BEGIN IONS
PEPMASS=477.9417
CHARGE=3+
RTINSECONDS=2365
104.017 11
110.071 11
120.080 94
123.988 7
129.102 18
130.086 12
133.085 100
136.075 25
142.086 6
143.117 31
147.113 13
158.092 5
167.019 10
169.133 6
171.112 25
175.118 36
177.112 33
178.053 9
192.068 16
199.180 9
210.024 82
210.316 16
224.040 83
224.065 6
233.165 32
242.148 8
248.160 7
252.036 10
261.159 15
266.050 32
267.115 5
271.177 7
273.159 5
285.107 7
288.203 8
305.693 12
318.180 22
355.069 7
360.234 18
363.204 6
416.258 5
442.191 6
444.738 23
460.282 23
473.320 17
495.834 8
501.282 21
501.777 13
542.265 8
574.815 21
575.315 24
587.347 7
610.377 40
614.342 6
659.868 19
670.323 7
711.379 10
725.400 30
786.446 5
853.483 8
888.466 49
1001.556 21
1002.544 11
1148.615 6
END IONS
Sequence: IGLFLYDHLGKR
Reliability: very high, 99%
Modified residues: none
Molecular formula: C68H106N18O16
Error: -0.1 ppm
Explained intensity: 48%
Bond coverage: 10 of 11
Order not shown by the fragments: G10-K11
Marked peaks: 110.071 (H immonium) | 120.080 (F immonium) | 136.075 (Y immonium) | 143.117 (a2) | 158.092 (y1-NH3) | 171.112 (b2) | 175.118 (y1) | 233.165 (internal LF-CO) | 261.159 (internal LF) | 305.693 (y5^2) | 318.180 (internal GLF) | 360.234 (y3) | 363.204 (y6^2) | 444.738 (y7^2) | 473.320 (y4) | 501.282 (y8^2) | 574.815 (y9^2) | 575.315 (y9^2 isotope) | 610.377 (y5) | 659.868 (y11^2) | 725.400 (y6) | 888.466 (y7) | 1001.556 (y8) | 1148.615 (y9)

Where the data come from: The proteins underwent trypsin digestion. Note that the instrument was Q Exactive HF.